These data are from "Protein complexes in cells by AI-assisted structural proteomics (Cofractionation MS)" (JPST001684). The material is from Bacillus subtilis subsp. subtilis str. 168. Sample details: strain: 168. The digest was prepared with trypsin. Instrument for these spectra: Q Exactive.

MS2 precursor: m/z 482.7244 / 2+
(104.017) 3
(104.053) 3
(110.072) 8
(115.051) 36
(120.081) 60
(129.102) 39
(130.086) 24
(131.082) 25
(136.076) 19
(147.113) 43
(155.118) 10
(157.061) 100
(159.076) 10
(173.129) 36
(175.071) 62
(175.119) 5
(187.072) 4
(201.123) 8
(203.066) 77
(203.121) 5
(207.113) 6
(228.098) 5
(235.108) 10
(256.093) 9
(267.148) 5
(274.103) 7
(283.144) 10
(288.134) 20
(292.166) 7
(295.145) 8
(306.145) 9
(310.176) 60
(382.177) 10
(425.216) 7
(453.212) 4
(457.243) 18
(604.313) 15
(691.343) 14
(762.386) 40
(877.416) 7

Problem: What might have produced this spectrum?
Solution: {"SDASFFYK": "secure"}

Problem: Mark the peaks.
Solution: 120.081 is F immonium; 129.102 is y1-H2O; 130.086 is y1-NH3; 131.082 is internal AS-CO; 136.076 is Y immonium; 147.113 is y1; 159.076 is internal AS; 175.071 is a2; 187.072 is internal DA; 203.066 is b2; 207.113 is internal SF-CO; 235.108 is internal SF; 256.093 is b3-H2O; 267.148 is internal FF-CO; 274.103 is b3; 288.134 is internal ASF-H2O; 292.166 is y2-H2O; 295.145 is internal FF; 306.145 is internal ASF; 310.176 is y2; 382.177 is internal SFF; 453.212 is internal ASFF; 457.243 is y3; 604.313 is y4; 691.343 is y5; 762.386 is y6; 877.416 is y7

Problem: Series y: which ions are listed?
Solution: y1, y2, y3, y4, y5, y6 and y7.

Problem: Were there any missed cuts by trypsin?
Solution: It has none.